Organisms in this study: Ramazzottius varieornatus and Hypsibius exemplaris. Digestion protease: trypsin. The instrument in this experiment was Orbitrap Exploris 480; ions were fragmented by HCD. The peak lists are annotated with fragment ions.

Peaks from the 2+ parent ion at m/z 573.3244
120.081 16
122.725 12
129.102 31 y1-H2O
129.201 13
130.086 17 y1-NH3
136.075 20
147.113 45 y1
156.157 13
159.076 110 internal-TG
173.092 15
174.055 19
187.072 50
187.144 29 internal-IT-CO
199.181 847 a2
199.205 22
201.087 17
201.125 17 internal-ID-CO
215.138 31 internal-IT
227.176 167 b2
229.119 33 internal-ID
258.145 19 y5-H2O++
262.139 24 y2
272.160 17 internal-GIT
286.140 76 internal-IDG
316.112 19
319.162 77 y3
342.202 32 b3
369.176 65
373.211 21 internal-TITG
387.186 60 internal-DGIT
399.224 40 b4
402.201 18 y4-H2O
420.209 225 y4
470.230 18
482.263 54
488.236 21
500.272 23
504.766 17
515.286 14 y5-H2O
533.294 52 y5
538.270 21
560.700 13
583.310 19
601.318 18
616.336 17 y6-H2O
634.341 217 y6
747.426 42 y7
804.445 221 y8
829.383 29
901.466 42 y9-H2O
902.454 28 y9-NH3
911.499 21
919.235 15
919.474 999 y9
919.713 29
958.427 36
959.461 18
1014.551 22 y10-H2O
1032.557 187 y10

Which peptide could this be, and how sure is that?
IIDGITITGDK (confidence 0.99)

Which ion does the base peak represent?
m/z 919.474 is due to y9, that is, the last 9 residues (DGITITGDK), charge 1+.

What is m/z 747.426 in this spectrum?
Identity of m/z 747.426: y7 - the last 7 residues (ITITGDK), charge 1+.

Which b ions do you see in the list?
b2, b3 and b4.